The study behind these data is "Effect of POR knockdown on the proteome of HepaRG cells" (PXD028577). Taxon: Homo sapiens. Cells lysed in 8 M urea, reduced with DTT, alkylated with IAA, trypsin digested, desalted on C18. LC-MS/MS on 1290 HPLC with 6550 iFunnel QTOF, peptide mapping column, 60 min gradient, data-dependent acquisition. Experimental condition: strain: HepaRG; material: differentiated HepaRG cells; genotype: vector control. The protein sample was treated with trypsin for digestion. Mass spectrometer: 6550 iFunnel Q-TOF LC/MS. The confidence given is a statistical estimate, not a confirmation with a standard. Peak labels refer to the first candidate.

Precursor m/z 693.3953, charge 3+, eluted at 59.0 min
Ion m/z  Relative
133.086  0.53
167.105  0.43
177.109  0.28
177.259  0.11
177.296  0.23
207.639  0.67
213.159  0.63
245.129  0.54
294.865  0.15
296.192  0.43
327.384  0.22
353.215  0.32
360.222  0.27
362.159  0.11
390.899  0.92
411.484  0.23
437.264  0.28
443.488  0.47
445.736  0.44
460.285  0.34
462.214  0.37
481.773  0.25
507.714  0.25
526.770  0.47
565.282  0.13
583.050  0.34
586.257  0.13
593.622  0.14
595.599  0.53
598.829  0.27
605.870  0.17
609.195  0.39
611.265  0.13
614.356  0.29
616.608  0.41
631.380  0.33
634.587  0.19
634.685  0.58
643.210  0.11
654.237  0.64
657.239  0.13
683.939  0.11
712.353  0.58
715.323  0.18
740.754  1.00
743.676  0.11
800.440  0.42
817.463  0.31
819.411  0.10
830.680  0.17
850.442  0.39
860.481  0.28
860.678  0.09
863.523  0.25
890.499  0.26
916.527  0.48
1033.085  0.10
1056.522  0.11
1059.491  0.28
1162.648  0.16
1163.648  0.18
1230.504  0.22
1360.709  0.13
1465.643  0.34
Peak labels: 460.285 y4; 631.380 y5; 817.463 y6; 916.527 y7; 213.159 b2; 360.222 b3; 1162.648 b11; 860.481 b15²⁺; 614.356 y5-NH3; 800.440 y6-NH3; 1163.648 b11+i
Candidate peptides: {"VLFPATGYLSIVWK[+43.0058]TLAR": 0.40}
Precursor neutral mass: 2077.164 Da